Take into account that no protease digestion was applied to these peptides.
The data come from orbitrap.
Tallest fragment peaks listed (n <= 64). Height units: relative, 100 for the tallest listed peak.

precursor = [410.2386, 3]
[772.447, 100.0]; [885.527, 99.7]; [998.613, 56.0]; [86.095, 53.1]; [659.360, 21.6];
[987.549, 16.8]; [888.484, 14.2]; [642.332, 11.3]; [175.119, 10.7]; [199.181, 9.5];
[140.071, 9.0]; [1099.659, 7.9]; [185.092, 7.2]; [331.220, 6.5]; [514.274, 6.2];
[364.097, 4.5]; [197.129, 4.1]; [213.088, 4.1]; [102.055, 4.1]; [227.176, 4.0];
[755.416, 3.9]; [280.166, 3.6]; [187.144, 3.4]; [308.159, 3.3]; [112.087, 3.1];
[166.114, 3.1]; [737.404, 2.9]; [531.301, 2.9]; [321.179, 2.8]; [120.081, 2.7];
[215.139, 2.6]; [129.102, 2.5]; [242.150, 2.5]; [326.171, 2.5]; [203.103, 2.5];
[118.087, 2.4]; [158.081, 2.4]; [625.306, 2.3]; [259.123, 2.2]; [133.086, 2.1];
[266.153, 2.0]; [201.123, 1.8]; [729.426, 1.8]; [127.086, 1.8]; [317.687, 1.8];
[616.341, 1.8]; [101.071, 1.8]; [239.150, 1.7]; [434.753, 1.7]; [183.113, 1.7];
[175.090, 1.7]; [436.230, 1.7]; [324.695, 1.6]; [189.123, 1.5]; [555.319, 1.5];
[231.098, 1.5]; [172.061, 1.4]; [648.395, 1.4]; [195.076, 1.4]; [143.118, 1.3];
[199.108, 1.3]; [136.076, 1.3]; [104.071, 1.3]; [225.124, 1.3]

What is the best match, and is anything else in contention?
ETLLLQAERR [99%]

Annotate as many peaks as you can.
86.095 imm(L/I) | 101.071 imm(Q) | 102.055 a1 | 112.087 imm(R-NH3) | 166.114 y2^2+ | 175.119 y1 | 187.144 int(TL-CO) | 197.129 int(TL-H2O) | 199.181 int(LL-CO) | 203.103 a2 | 213.088 b2-H2O | 215.139 int(TL) | 227.176 int(LL) | 231.098 b2 | 242.150 int(LQ) | 266.153 y4^2+ | 321.179 y5-H2O^2+ | 326.171 b3-H2O | 331.220 y2 | 434.753 y7-NH3^2+ | 514.274 y4-NH3 | 531.301 y4 | 642.332 y5-NH3 | 659.360 y5 | 755.416 y6-NH3 | 772.447 y6 | 885.527 y7 | 998.613 y8 | 1099.659 y9

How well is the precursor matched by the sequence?
m/z (calc) = 410.2385; error = +0.4 ppm.

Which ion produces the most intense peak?
m/z 772.447 = y6; the last 6 residues (LQAERR), charge 1+.

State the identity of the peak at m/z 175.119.
At m/z 175.119: y1, corresponding to the last residue (R), charge 1+.

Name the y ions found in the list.
y1, y2, y4, y5, y6, y7, y8 and y9.